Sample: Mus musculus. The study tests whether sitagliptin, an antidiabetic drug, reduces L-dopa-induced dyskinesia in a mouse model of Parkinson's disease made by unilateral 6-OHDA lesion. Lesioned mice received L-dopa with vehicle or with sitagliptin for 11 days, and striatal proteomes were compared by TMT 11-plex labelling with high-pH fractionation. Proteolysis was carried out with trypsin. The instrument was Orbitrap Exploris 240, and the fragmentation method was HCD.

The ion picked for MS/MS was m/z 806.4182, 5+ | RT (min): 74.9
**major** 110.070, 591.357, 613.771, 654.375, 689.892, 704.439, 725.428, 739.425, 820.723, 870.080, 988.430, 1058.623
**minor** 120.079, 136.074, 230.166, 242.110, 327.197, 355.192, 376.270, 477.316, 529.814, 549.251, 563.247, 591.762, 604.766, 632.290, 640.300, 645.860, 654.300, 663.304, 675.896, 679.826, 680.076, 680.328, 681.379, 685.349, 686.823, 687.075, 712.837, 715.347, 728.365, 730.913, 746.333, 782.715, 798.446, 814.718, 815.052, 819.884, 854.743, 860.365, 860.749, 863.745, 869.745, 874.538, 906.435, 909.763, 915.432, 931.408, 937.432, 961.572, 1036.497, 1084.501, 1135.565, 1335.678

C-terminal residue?
Lysine, written K.

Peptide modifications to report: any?
Yes (a TMT 6/10/11-plex tag on the N-terminus, carbamidomethylation on C1, a TMT 6/10/11-plex tag on K16 and a TMT 6/10/11-plex tag on K31).

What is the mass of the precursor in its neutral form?
The calculation (m/z − 1.00728) × 5 returns 4027.055 Da.

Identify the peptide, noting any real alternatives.
[TMT6plex]-C[Carbamidomethyl]QGGNNAGHTVVVDGK[TMT6plex]EYDFHLLPSGIINTK[TMT6plex]
Reliability: 0.99

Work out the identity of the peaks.
110.070 Imm-H, 120.079 Imm-F, 136.074 Imm-Y, 230.166 tag ion, 242.110 internal PSG, 355.192 internal LPSG, 376.270 y1, 477.316 y2, 529.814 y8(2+), 563.247 b9(2+), 591.357 y3, 604.766 b10-18(2+), 613.771 b10(2+), 632.290 b4, 654.300 b11-18(2+), 663.304 b11(2+), 704.439 y4, 712.837 b12(2+), 746.333 b5, 819.884 b14(2+), 820.723 b19(3+), 869.745 b20(3+), 870.080 b20(3+)+i, 874.538 y6, 915.432 b21(3+), 931.408 b7, 961.572 y7, 988.430 b8, 1058.623 y8